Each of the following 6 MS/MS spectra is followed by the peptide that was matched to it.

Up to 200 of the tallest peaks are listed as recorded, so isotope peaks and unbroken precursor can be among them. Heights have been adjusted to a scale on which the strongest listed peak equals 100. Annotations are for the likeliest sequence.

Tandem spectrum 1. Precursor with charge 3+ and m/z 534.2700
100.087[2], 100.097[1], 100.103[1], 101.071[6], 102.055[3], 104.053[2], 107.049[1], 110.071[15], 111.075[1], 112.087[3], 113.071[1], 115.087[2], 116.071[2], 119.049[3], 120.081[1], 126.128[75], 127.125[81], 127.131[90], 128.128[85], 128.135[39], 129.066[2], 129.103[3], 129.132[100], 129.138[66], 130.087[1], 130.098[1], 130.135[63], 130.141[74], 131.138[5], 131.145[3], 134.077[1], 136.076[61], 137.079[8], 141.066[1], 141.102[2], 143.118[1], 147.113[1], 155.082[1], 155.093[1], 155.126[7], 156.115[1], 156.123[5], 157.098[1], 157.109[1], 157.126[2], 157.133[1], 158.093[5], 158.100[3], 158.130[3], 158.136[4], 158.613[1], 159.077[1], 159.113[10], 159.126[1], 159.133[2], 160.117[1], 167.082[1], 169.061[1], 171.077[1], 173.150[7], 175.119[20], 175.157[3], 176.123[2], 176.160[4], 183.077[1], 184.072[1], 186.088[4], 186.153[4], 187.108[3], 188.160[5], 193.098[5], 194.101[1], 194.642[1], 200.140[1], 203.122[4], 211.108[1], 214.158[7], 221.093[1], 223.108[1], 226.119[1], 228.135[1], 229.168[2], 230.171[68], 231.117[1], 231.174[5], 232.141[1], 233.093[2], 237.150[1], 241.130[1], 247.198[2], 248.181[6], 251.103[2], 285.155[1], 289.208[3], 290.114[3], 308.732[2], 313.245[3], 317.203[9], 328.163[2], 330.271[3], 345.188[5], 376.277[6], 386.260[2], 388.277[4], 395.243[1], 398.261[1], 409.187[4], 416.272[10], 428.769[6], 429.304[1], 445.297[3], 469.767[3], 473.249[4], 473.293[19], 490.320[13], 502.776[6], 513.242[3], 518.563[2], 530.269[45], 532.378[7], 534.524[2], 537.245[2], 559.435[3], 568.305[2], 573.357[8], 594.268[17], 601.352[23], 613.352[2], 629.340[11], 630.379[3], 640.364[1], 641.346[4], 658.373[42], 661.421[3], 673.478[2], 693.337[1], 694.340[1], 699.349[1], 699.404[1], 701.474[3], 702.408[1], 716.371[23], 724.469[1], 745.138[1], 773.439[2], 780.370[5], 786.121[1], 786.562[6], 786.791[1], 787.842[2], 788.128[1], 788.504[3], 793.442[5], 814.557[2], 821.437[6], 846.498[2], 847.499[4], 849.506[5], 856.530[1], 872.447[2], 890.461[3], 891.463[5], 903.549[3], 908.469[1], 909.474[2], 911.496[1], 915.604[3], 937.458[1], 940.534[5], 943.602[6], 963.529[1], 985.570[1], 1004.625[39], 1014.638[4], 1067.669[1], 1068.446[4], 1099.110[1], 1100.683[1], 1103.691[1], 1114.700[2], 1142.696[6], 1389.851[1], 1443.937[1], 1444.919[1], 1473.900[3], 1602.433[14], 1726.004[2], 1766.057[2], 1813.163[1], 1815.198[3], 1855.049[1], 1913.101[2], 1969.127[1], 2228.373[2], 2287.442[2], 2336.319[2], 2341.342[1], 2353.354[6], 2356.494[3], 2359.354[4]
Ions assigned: reporter ion 129.132, reporter ion 127.131, reporter ion 128.128, reporter ion 127.125, reporter ion 126.128, reporter ion 130.141, tag ion 230.171, reporter ion 129.138, reporter ion 130.135, Y immonium 136.076, y5-CH4SO 530.269, b5 658.373, reporter ion 128.135, b4 601.352, y7-CH4SO 716.371, y1 175.119, b3 473.293, y5 594.268, y6-CH4SO 629.340, b2 416.272, b1 317.203, Y immonium isotope 137.079, a4 573.357, Q immonium 101.071, b6 821.437, reporter ion 131.138, tag ion isotope 231.174, a6 793.442, y7 780.370, y1-NH3 158.093, y3-CH4SO 345.188, b5-NH3 641.346, y4-CH4SO 473.249, a2 388.277, y3 409.187, reporter ion 131.145, b7-H2O 890.461, a1 289.208, R-NH3 immonium 112.087, a5 630.379, a3 445.297, y4 537.245, M immonium 104.053, y1 isotope 176.123, internal-VGQ 285.155, b7 908.469, b2-H2O 398.261, b5-H2O 640.364, y6 693.337, y1-H2O 157.109
Sequences that fit: {"[TMT6plex]-SVGQGYSVGQSM[Oxidation]R": 0.99}
Error: +0.2 ppm
Neutral mass: 1599.788 Da

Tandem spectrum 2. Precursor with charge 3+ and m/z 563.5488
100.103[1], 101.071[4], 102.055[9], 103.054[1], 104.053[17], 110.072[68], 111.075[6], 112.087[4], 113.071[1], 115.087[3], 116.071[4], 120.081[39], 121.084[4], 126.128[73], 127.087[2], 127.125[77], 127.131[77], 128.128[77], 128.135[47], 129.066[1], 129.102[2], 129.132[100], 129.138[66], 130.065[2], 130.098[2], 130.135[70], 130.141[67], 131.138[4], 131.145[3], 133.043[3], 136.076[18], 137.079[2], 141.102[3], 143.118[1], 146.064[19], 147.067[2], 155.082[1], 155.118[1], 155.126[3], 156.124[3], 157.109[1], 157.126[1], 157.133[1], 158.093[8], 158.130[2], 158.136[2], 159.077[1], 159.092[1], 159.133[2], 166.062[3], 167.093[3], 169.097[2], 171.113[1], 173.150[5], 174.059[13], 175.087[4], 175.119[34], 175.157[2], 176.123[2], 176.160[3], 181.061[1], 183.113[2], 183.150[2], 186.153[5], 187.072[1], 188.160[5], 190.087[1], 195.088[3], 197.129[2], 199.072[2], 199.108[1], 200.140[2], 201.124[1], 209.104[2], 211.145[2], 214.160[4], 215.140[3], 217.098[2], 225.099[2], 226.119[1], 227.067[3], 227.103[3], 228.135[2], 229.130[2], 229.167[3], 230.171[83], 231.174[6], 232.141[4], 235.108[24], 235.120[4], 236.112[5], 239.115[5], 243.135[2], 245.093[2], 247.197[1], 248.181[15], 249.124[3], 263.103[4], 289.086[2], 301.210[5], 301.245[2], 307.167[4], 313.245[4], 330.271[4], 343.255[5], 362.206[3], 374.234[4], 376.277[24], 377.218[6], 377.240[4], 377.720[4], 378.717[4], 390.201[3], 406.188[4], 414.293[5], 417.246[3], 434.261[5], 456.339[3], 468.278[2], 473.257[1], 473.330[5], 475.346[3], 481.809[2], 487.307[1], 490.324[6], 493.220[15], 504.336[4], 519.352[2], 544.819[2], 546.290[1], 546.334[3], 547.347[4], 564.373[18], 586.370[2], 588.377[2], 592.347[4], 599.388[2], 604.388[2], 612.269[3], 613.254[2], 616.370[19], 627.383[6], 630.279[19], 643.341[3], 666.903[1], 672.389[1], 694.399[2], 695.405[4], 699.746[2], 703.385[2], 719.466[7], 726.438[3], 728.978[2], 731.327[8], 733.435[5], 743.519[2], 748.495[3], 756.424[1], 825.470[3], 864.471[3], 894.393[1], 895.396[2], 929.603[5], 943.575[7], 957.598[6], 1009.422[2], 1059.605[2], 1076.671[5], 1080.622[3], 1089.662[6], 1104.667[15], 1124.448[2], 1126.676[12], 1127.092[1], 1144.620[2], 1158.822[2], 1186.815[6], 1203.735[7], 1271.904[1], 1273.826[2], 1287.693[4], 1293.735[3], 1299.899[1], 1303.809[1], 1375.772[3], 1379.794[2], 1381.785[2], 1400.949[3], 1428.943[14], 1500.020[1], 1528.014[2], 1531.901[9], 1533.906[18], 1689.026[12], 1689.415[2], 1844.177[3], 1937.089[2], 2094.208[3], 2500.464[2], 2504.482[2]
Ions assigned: reporter ion 129.132, reporter ion 127.131, reporter ion 128.128, reporter ion 127.125, reporter ion 126.128, reporter ion 130.135, H immonium 110.072, reporter ion 130.141, reporter ion 129.138, reporter ion 128.135, F immonium 120.081, y1 175.119, a1 146.064, y5 630.279, Y immonium 136.076, M immonium 104.053, y4 493.220, b1 174.059, E immonium 102.055, y6 731.327, y1-NH3 158.093, H immonium isotope 111.075, R-NH3 immonium 112.087, reporter ion 131.138, y3 406.188, F immonium isotope 121.084, y5-H2O 612.269, reporter ion 131.145, C(cam) immonium 133.043, b2 289.086, y1 isotope 176.123, y9 1124.448, a1 isotope 147.067, y8 1009.422, y5-NH3 613.254, Y immonium isotope 137.079, y7 894.393, y1-H2O 157.109
Sequences that fit: {"[Acetyl]-MDFEDDYTHSAC[Carbamidomethyl]R": 0.99}
Error: +0.2 ppm
Neutral mass: 1687.625 Da

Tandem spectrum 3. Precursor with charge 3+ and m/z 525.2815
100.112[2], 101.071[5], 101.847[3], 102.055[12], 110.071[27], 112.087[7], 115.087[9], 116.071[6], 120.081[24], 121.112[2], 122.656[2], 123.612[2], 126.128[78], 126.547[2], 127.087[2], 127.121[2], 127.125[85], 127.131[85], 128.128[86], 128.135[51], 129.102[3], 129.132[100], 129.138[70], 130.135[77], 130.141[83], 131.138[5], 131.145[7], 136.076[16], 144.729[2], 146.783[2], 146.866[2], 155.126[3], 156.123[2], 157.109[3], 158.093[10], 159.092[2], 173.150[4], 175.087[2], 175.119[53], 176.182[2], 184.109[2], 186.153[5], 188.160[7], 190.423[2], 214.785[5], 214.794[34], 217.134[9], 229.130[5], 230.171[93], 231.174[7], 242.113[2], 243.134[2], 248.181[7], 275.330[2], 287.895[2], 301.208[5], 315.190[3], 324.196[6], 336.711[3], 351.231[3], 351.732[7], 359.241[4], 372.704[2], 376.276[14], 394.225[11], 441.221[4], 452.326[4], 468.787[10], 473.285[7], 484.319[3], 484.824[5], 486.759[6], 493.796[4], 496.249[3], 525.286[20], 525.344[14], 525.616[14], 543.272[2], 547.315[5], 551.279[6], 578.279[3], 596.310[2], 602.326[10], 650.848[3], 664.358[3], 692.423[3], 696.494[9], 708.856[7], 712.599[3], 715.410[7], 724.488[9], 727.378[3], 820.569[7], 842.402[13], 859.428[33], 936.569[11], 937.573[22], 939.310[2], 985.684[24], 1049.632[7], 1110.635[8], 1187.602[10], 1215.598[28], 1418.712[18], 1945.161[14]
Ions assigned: reporter ion 129.132, tag ion 230.171, reporter ion 128.128, reporter ion 127.125, reporter ion 127.131, reporter ion 130.141, reporter ion 126.128, reporter ion 130.135, reporter ion 129.138, y1 175.119, reporter ion 128.135, b5 859.428, b8 1215.598, b5-NH3 842.402, E immonium 102.055, y1-NH3 158.093, a8 1187.602, y5 602.326, y6 715.410, R-NH3 immonium 112.087, tag ion isotope 231.174, y4 473.285, reporter ion 131.145, b7(2+) 551.279, b6(2+) 486.759, reporter ion 131.138, y2-NH3 229.130, y3 359.241, b3(2+) 315.190, y1-H2O 157.109, b4-NH3 727.378, b4(2+) 372.704, W immonium 159.092, reporter ion 127.121
Sequences that fit: {"[TMT6plex]-WGRDDIENIAR": 0.99}
Error: +1.0 ppm
Neutral mass: 1572.823 Da

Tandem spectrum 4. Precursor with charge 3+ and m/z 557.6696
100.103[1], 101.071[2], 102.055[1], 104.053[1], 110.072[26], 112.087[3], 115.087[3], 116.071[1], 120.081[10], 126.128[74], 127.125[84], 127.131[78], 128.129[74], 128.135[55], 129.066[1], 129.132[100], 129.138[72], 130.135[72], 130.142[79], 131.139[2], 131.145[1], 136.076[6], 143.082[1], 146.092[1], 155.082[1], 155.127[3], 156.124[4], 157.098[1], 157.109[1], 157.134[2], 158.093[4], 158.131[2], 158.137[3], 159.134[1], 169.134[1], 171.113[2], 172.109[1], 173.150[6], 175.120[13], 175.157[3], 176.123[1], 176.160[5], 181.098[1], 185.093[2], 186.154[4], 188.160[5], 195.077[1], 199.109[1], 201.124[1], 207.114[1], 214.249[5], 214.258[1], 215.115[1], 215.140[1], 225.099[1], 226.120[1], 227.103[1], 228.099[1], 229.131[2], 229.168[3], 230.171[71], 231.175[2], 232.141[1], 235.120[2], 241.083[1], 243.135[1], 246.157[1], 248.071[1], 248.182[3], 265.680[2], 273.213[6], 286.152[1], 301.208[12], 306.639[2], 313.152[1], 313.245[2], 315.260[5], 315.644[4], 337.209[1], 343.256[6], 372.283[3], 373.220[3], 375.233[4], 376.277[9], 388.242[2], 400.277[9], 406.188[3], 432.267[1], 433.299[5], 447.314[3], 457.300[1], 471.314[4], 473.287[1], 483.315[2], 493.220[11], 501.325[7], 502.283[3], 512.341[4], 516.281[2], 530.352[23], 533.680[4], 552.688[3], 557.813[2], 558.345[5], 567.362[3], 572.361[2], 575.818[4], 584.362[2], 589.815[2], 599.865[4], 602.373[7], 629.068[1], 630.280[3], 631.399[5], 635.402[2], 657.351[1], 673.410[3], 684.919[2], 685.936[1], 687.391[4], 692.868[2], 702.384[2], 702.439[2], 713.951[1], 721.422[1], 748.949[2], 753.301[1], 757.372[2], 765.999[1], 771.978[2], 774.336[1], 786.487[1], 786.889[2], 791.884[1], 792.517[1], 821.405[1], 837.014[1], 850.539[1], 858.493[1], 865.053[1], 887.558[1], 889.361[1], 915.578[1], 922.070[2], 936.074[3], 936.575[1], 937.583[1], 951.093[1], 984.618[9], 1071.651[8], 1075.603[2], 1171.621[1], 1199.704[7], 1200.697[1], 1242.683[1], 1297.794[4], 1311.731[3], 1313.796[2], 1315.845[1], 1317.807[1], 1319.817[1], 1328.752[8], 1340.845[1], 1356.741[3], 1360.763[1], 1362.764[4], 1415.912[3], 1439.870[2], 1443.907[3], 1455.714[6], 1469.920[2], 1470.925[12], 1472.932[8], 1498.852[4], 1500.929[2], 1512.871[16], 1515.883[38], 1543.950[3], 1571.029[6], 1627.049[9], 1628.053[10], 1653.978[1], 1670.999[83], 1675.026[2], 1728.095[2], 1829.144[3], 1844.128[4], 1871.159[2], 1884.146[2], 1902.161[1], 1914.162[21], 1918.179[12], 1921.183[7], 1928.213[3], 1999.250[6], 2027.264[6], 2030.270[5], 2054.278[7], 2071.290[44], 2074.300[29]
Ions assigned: reporter ion 129.132, reporter ion 127.125, precursor 1670.999, reporter ion 130.142, reporter ion 127.131, reporter ion 128.129, reporter ion 126.128, reporter ion 130.135, reporter ion 129.138, tag ion 230.171, reporter ion 128.135, y1 175.120, y8 984.618, y9 1071.651, y11 1328.752, b1 343.256, a1 315.260, b7(2+) 599.865, y1-NH3 158.093, b2 471.314, b4 687.391, b8 1297.794, R-NH3 immonium 112.087, y11-NH3 1311.731, tag ion isotope 231.175, b11(2+) 748.949, a3 572.361, reporter ion 131.139, b10 1439.870, Q immonium 101.071, b9(2+) 684.919, reporter ion 131.145, E immonium 102.055, y5 473.287, y3-NH3 286.152, y2 232.141, y7 887.558, y2-NH3 215.115, y1-H2O 157.109, y1 isotope 176.123
Sequences that fit: {"[TMT6plex]-IQESPGK[TMT6plex]VAAGR": 0.90}
Error: -0.7 ppm
Neutral mass: 1669.987 Da

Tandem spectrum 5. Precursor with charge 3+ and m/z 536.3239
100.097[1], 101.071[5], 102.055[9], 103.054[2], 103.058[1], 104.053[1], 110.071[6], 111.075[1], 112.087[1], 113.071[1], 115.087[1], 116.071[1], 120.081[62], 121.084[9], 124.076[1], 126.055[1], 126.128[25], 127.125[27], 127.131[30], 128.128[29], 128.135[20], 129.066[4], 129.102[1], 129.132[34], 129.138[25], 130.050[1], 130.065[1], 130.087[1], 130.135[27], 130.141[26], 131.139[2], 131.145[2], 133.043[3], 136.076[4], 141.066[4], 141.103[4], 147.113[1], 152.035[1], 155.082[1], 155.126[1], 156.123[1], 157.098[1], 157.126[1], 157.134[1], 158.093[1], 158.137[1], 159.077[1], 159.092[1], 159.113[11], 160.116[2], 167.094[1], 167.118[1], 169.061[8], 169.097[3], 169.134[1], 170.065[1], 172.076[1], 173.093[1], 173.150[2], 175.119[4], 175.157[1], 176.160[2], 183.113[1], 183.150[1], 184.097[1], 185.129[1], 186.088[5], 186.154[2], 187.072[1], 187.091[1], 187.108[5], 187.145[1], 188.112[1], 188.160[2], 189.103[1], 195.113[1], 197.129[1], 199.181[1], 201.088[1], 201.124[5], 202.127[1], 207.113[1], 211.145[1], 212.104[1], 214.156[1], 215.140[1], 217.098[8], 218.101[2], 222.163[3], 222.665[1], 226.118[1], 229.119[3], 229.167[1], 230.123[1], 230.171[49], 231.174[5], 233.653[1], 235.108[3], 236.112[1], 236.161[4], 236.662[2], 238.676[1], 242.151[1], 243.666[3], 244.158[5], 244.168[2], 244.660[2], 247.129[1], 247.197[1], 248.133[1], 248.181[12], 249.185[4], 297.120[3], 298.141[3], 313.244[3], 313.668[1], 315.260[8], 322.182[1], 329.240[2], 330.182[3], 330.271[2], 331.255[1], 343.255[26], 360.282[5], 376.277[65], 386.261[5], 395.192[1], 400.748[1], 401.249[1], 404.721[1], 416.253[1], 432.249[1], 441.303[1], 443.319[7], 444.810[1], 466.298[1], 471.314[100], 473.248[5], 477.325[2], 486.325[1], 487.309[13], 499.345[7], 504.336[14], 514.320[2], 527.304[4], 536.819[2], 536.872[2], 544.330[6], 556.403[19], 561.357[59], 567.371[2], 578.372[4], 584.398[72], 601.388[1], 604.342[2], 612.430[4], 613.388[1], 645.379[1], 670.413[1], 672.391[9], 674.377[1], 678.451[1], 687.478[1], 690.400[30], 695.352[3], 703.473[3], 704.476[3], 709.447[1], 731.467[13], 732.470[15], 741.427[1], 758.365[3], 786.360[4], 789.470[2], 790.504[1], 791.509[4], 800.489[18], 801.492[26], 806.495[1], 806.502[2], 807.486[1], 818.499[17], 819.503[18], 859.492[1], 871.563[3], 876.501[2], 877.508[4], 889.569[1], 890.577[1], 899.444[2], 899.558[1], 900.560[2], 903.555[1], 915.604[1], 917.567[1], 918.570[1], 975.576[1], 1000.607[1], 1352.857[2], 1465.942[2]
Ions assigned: b2 471.314, b3 584.398, y1 376.277, F immonium 120.081, y3 561.357, tag ion 230.171, reporter ion 129.132, reporter ion 127.131, y4 690.400, reporter ion 128.128, reporter ion 127.125, reporter ion 130.135, b1 343.255, reporter ion 130.141, reporter ion 126.128, reporter ion 129.138, reporter ion 128.135, a3 556.403, b5-H2O 800.489, b5 818.499, y2 504.336, b4 731.467, y2-NH3 487.309, internal-SV-CO 159.113, E immonium 102.055, y4-H2O 672.391, F immonium isotope 121.084, internal-EG-H2O 169.061, a1 315.260, internal-FS-H2O 217.098, a2 443.319, y3-NH3 544.330, tag ion isotope 231.174, internal-GQ 186.088, internal-VE-CO 201.124, y2-NH3(2+) 244.158, Q immonium 101.071, internal-SV 187.108, internal-VE 229.119, internal-FS 235.108, internal-SV-H2O 169.097, a4 703.473, internal-FS-H2O isotope 218.101, y2-NH3(2+) isotope 244.660, reporter ion 131.145, y5 789.470, b3-NH3 567.371, internal-SV-CO isotope 160.116, reporter ion 131.139, y6 876.501, internal-EG 187.072, internal-EG-H2O isotope 170.065, internal-FS-CO 207.113, b6-H2O 899.558, a5 790.504, y2-H2O 486.325, internal-VE-CO isotope 202.127, internal-QI-CO 214.156, E immonium isotope 103.058, a6 889.569, b6 917.567, internal-GQ-CO 158.093, internal-FS isotope 236.112, internal-SV isotope 188.112, internal-QI 242.151, internal-VE isotope 230.123, internal-EG-CO 159.077, internal-GQ isotope 187.091
Sequences that fit: {"[TMT6plex]-LQIFSVEGQK[TMT6plex]": 0.99}
Error: +0.2 ppm
Neutral mass: 1605.950 Da

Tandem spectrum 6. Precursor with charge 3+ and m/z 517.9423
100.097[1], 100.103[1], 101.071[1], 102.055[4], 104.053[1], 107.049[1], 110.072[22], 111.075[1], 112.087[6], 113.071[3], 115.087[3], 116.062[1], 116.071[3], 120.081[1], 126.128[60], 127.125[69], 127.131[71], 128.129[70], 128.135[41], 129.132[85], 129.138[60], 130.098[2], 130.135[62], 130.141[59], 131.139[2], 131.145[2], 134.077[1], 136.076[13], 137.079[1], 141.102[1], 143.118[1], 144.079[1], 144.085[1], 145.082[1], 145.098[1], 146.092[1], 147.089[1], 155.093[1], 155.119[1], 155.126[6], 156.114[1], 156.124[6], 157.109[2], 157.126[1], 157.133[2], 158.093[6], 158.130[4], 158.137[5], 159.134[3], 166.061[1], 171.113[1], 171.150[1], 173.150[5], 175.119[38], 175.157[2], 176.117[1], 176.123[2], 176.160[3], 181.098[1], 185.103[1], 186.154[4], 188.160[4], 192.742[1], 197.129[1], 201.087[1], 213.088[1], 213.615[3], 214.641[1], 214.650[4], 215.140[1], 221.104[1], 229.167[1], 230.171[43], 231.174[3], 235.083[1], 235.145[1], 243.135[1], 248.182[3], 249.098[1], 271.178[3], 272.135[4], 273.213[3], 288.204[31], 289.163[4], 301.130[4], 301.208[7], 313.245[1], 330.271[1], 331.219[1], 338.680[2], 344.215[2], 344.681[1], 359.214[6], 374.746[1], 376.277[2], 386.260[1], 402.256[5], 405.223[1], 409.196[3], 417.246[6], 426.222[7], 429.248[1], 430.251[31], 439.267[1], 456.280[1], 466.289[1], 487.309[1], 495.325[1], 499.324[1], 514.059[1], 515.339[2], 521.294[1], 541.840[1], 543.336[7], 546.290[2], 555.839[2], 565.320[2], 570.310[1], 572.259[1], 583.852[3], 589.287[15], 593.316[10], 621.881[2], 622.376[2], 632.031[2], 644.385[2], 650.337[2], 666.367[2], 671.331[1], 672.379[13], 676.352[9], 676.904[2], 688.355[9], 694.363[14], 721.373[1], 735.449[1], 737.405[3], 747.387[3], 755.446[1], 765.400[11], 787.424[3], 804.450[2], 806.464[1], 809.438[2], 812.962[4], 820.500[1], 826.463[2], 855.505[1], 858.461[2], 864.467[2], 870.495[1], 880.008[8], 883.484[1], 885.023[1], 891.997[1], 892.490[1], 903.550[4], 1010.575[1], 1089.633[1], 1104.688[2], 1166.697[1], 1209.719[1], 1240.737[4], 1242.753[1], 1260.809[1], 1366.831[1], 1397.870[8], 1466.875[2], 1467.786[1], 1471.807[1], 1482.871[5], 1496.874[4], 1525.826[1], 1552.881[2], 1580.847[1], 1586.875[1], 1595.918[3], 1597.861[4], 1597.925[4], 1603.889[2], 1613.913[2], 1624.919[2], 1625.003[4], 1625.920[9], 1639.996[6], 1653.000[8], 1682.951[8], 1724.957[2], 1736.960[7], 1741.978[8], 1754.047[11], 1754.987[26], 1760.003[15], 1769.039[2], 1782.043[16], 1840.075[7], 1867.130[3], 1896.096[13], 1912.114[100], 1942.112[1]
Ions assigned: reporter ion 129.132, reporter ion 127.131, reporter ion 128.129, reporter ion 127.125, reporter ion 130.135, reporter ion 129.138, reporter ion 126.128, reporter ion 130.141, tag ion 230.171, reporter ion 128.135, y1 175.119, b2 430.251, H immonium 110.072, y4 589.287, b4 694.363, Y immonium 136.076, b5 765.400, b3 593.316, b4-H2O 676.352, y5 688.355, y3 426.222, b1 359.214, y1-NH3 158.093, R-NH3 immonium 112.087, a2 402.256, E immonium 102.055, y2 289.163, y2-NH3 272.135, b5-H2O 747.387, y3(2+) 213.615, a5 737.405, tag ion isotope 231.174, y3-NH3 409.196, y6 787.424, reporter ion 131.139, b6 864.467, y1-H2O 157.109, a4 666.367, a3 565.320, y1 isotope 176.123, reporter ion 131.145, y7 858.461, y4-NH3 572.259, H immonium isotope 111.075, a1 331.219, y5-NH3 671.331, y5(2+) 344.681, Y immonium isotope 137.079
Sequences that fit: {"[TMT6plex]-EAYTAVVYHNR": 0.99}
Error: +0.4 ppm
Neutral mass: 1550.805 Da

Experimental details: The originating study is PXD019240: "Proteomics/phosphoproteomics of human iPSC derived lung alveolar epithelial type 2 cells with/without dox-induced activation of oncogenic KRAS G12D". Origin (species): Homo sapiens. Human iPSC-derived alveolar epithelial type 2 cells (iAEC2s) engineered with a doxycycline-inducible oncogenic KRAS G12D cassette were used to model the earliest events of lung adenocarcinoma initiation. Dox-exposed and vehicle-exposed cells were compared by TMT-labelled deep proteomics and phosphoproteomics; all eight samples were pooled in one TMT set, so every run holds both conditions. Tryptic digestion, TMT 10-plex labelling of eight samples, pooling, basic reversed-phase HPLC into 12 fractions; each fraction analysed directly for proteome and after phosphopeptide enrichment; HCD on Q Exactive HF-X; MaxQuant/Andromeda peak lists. The proteins were cleaved with trypsin. Acquisition was done on Q Exactive HF-X. Fragment peaks have been charge-reduced to 1+ wherever their charge could be determined.